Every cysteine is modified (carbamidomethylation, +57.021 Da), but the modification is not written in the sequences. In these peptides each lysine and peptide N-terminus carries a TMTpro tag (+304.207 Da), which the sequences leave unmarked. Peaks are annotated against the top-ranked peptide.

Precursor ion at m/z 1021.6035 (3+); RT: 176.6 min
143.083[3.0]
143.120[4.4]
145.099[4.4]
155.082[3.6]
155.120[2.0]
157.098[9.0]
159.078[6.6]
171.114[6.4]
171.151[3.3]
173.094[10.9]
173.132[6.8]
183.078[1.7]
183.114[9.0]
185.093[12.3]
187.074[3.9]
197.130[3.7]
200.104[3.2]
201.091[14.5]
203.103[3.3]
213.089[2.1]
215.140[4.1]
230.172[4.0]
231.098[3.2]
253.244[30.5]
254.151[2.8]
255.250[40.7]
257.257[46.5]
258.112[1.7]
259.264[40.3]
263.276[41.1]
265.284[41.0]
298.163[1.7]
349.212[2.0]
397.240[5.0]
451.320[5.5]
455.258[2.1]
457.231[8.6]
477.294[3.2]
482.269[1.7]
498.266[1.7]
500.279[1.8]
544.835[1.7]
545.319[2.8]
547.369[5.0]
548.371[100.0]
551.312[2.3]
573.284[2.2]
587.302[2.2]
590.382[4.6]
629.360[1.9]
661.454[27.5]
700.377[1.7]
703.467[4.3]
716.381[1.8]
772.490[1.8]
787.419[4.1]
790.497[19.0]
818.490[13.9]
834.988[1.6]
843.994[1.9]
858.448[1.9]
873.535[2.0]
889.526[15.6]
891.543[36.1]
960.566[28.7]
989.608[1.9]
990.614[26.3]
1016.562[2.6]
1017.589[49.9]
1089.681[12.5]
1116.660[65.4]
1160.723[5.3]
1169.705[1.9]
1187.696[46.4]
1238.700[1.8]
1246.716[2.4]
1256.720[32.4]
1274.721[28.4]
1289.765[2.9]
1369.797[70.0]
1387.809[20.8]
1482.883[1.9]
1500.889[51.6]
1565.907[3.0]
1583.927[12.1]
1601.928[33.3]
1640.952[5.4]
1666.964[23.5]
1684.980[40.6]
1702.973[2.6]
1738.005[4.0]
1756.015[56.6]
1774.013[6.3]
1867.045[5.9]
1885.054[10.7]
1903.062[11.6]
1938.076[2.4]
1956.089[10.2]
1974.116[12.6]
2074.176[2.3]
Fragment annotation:
m/z 157.098: int GV
m/z 171.114: int VA
m/z 185.093: int TT-H2O
m/z 197.130: int LT-H2O
m/z 200.104: int AAG
m/z 203.103: int TT
m/z 215.140: int LT
m/z 231.098: int TE
m/z 451.320: y(1)
m/z 477.294: b(2)
m/z 548.371: y(2)
m/z 590.382: b(3)
m/z 661.454: y(3)
m/z 703.467: b(4)
m/z 772.490: y(4)-H2O
m/z 790.497: y(4)
m/z 818.490: b(5)
m/z 873.535: y(5)-H2O
m/z 889.526: b(6)
m/z 891.543: y(5)
m/z 960.566: b(7)
m/z 990.614: y(6)
m/z 1017.589: b(8)
m/z 1089.681: y(7)
m/z 1116.660: b(9)
m/z 1160.723: y(8)
m/z 1187.696: b(10)
m/z 1256.720: b(11)-H2O
m/z 1274.721: b(11)
m/z 1289.765: y(9)
m/z 1369.797: b(12)-H2O
m/z 1387.809: b(12)
m/z 1482.883: b(13)-H2O
m/z 1500.889: b(13)
m/z 1583.927: b(14)-H2O
m/z 1601.928: b(14)
m/z 1684.980: b(15)-H2O
m/z 1702.973: b(15)
m/z 1756.015: b(16)-H2O
m/z 1774.013: b(16)
m/z 1885.054: b(17)-H2O
m/z 1903.062: b(17)
m/z 1956.089: b(18)-H2O
m/z 1974.116: b(18)
Shortlist:
* TALLDAAGVASLLTTAEAVVTEIPK (0.99)
Mods: only the fixed ones
Molecular formula: C125[13C]14H238N28[15N]4O43
Cleavages seen: 23 of 24
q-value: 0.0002
Measured neutral mass: 3061.789 Da
Residues whose order the peaks leave open: T1-A2

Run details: Biological source: Cricetulus griseus. The proteins had been digested by trypsin. Acquired on timsTOF Pro.